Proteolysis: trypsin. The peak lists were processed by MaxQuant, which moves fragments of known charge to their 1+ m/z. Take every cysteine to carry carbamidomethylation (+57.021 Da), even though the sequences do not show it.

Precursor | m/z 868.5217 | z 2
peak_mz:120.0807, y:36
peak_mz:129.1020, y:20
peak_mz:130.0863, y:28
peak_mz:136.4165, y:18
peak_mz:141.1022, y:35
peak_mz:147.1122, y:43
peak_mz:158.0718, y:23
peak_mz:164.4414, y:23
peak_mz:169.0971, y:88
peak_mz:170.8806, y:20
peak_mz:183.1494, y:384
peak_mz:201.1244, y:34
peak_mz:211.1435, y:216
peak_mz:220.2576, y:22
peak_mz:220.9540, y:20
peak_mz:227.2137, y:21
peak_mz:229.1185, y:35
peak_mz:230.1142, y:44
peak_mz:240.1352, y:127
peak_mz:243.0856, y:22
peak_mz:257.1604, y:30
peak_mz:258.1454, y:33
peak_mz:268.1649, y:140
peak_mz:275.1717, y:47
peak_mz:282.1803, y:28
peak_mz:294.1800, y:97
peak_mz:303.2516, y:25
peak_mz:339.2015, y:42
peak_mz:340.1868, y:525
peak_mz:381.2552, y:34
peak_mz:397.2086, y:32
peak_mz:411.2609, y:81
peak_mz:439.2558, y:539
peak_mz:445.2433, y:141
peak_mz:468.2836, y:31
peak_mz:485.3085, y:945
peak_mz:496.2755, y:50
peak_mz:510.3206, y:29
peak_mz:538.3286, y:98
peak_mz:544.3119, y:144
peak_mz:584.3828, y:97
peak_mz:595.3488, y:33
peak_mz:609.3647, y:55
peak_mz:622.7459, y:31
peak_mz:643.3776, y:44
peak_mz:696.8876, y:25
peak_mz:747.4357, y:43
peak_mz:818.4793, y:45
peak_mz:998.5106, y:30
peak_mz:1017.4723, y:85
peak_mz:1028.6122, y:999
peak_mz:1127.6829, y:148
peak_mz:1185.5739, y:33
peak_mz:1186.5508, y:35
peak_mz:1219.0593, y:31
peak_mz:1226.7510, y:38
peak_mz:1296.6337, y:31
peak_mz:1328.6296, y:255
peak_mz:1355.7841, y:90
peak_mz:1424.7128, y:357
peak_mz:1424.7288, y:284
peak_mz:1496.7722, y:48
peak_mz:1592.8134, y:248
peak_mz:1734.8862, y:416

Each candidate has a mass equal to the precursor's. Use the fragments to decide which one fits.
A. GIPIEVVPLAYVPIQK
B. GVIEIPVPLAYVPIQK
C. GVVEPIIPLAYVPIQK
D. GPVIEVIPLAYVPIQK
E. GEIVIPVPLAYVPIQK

Which one? A, GIPIEVVPLAYVPIQK.

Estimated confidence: 99%
Matched peaks: y9 (1028.6122); y4 (485.3085); int. PIEV (439.2558); int. PIE (340.1868); y10 (1127.6829); int. PLAYV (544.3119); int. PLAY (445.2433); b3 (268.1649); y5 (584.3828); y12 (1355.7841); b6 (609.3647); y2 (275.1717); y7 (818.4793); y6 (747.4357); y1 (147.1122); int. PIQ (339.2015); y11 (1226.7510); b4 (381.2552); y2-NH3 (258.1454); y4-NH3 (468.2836); y2-H2O (257.1604); int. PLA (282.1803); y1-NH3 (130.0863); y1-H2O (129.1020)